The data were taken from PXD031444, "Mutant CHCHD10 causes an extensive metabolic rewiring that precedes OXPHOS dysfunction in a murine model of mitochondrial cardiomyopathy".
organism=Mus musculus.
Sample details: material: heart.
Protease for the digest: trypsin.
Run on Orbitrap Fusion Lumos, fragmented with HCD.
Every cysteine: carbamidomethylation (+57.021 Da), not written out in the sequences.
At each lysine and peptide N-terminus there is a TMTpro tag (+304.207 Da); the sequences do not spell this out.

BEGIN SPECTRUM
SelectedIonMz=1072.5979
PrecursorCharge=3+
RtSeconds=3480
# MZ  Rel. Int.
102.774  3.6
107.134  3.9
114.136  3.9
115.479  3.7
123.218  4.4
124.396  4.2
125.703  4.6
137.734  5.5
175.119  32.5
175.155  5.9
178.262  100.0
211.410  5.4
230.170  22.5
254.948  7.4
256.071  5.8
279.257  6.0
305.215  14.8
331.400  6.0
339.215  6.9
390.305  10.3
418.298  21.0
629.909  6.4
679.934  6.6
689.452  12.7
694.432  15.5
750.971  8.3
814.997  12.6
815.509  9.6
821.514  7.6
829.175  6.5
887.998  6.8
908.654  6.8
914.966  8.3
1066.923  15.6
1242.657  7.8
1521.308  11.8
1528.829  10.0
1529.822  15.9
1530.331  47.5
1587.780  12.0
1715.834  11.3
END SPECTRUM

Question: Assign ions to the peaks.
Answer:
175.12: y1+ +R
821.51: y4+ +VKD
1242.66: y7+ +YEE
1587.78: y10+ +ANC
1715.83: y11+ +Q
914.97: y12++ +L
418.30: b1+ +L
689.45: b4+ +TGI
629.91: b6++ +KH
694.43: b7++ +E
750.97: b8++ +L
815.00: b9++ +Q
1521.31: b18++
390.31: a1+
1066.92: precursor-NH3+++
305.22: whole tag

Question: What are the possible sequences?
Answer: LTGIKHELQANCYEEVKDR [confident]

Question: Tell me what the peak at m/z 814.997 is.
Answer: Assignment for m/z 814.997: b9++, i.e. the first 9 residues (LTGIKHELQ), charge 2+.

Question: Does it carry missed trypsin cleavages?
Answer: 2 (after K5 and K17).